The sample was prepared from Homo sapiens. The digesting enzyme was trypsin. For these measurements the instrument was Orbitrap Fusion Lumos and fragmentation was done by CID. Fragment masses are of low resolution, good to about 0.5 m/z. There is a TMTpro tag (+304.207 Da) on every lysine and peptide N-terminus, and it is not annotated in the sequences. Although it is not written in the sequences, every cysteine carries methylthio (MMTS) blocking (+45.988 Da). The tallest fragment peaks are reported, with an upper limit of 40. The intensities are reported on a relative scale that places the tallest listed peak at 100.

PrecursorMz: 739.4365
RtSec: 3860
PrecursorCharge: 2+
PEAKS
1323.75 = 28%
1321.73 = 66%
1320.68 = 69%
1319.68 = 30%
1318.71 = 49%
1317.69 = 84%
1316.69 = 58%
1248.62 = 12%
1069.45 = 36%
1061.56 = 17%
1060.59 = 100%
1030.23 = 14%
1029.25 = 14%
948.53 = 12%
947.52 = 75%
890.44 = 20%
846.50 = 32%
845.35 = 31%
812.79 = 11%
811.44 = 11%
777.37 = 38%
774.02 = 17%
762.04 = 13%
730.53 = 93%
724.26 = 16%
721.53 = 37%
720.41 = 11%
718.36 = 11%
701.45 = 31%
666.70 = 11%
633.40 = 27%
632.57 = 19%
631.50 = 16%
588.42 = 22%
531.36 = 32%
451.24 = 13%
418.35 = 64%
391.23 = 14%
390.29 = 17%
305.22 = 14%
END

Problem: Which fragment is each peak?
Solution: y7 633.40, y8 +S 720.41, y9 +G 777.37, y10 +L 890.44, y11 +G 947.52, y12 +L 1060.59, b1 +L 418.35, b2 +L 531.36, b3 +G 588.42, b4 +L 701.45, a1 390.29, parent-H2O++ 730.53, y11 13C 948.53, y12 13C 1061.56

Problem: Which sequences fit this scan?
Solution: LLGLGSASGSVGR
Estimated confidence: firm, 99%

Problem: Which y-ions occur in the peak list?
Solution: y7, y8, y9, y10, y11 and y12.